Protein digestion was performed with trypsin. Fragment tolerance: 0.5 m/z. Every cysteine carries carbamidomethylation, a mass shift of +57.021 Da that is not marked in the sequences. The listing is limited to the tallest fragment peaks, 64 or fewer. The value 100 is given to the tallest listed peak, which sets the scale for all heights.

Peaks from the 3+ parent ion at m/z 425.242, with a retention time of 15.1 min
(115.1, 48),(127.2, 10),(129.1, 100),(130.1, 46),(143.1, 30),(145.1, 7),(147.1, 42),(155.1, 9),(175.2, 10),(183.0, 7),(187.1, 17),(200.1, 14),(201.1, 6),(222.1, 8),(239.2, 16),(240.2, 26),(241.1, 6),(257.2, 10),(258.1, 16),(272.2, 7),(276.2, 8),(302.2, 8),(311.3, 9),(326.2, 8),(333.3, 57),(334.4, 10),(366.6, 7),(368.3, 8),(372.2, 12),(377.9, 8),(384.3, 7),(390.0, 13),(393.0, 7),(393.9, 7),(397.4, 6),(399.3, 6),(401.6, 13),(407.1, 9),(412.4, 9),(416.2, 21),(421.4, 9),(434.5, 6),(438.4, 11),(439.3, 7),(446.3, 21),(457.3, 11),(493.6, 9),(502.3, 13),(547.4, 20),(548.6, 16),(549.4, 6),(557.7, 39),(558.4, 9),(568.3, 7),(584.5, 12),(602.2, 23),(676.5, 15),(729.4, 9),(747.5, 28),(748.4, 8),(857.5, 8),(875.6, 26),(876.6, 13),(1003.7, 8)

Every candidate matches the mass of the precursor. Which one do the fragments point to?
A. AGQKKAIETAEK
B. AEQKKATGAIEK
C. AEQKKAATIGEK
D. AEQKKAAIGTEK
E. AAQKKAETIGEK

Which one? E, AAQKKAETIGEK. Per candidate, the matched b and y ions number 6 for A, 5 for B, 8 for C, 7 for D and 15 for E.

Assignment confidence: confident
What each peak is: y1-H2O at 129.1 | y3 at 333.3 | a2 at 115.1 | y1 at 147.1 | b2 at 143.1 | y7 at 747.5 | y8 at 875.6 | y11++ at 602.2 | y4 at 446.3 | y5 at 547.4 | y6 at 676.5 | b4++ or b6+++ at 200.1 | y9++ at 502.3 | y8 isotope at 876.6 | y8++ at 438.4 | y7-H2O at 729.4 | y7 isotope at 748.4 | y2 at 276.2 | y8-H2O at 857.5 | y9 at 1003.7 | b4 at 399.3